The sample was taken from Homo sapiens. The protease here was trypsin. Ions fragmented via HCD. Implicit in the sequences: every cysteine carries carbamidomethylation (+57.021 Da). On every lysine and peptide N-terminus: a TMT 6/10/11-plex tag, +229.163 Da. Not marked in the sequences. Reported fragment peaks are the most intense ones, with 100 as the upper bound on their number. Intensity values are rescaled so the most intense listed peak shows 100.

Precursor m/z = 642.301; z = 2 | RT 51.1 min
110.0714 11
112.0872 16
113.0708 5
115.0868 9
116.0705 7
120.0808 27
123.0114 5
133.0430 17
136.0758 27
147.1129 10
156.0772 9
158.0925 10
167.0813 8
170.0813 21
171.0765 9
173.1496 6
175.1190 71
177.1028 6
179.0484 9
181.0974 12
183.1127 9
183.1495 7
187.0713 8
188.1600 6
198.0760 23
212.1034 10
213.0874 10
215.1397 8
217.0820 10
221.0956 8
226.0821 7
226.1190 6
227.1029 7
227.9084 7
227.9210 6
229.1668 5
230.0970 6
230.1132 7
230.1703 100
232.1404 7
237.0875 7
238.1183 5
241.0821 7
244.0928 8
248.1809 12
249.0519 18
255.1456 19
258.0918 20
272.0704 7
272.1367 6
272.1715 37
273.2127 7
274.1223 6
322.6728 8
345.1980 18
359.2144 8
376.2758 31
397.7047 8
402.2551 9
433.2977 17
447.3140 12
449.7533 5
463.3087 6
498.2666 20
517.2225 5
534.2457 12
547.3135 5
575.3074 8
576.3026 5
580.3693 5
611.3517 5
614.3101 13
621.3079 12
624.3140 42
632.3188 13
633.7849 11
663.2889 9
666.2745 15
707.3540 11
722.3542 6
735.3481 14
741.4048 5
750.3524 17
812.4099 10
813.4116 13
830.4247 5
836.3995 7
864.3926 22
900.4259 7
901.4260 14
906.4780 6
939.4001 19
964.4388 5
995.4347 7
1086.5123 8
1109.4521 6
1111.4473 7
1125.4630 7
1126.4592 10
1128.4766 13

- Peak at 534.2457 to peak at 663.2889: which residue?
  Gap: 129.0432 | Match: glutamate (E) | Residue mass: 129.0426

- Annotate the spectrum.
  175.1190: y1 +R | 534.2457: y4 +NMN | 663.2889: y5 +E | 939.4001: y7 +FE | 345.1980: b1 +D | 621.3079: b3 +FE | 750.3524: b4 +E | 864.3926: b5 +N | 995.4347: b6 +M | 158.0925: y1-NH3 | 272.1367: y2-NH3 | 517.2225: y4-NH3 | 722.3542: a4 | 836.3995: a5 | 633.7849: prec-NH3++ | 112.0872: imm. R-NH3 | 120.0808: imm. F | 230.1703: intact tag

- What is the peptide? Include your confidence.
  1) DFEENMNR, 0.90

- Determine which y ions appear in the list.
  y1, y4, y5 and y7.

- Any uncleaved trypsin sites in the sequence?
  None.

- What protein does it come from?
  Intermembrane lipid transfer protein VPS13B (VPS13B, Q7Z7G8), residues 465 to 472.